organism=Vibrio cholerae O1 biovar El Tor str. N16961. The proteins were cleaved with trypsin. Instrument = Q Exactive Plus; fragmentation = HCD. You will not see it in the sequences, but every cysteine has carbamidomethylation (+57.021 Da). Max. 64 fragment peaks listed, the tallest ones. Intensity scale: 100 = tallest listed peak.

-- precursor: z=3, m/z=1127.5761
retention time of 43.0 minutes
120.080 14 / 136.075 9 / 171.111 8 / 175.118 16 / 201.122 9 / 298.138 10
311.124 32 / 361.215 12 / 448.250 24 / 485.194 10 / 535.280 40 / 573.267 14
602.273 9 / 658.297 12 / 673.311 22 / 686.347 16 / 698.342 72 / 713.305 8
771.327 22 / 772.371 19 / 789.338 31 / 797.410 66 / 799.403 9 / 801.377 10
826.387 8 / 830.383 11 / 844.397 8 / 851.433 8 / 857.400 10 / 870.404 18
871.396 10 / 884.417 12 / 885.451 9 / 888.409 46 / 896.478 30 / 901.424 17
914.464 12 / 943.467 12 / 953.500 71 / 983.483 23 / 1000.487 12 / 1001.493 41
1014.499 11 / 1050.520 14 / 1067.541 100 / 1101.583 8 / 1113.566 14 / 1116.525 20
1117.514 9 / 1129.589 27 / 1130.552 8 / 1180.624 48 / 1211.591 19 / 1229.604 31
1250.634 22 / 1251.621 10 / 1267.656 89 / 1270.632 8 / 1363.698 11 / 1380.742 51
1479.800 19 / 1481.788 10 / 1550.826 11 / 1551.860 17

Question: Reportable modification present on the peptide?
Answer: No reportable modification.

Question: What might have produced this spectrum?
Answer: VSEPTGSMVIDIGGGTTEVAVISLNGVVYSSSVR
Conf.: firm, 99%

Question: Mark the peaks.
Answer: y1 (175.118); y3 (361.215); y4 (448.250); y5 (535.280); y6 (698.342); y7 (797.410); y8 (896.478); y9 (953.500); y10 (1067.541); y11 (1180.624); y12 (1267.656); y13 (1380.742); y14 (1479.800); b7 (658.297); b8 (789.338); b9 (888.409); b10 (1001.493); b11 (1116.525); b12 (1229.604); y10-NH3 (1050.520); y12-NH3 (1250.634); y13-NH3 (1363.698); b3-H2O (298.138); b8-H2O (771.327); b9-H2O (870.404); b10-H2O (983.483); b12-H2O (1211.591); internal-IG (171.111); internal-IS (201.122); internal-PTGSMV (573.267); imm. Y (136.075)

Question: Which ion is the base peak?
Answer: m/z 1067.541 represents y10, namely the last 10 residues (NGVVYSSSVR), charge 1+.

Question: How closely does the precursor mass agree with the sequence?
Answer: m/z (calc) = 1127.5800; error = -3.4 ppm.

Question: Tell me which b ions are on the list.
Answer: b7, b8, b9, b10, b11 and b12.

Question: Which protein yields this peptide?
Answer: Cell shape-determining protein MreB (mreB, H9L4S9), residues 155 to 188.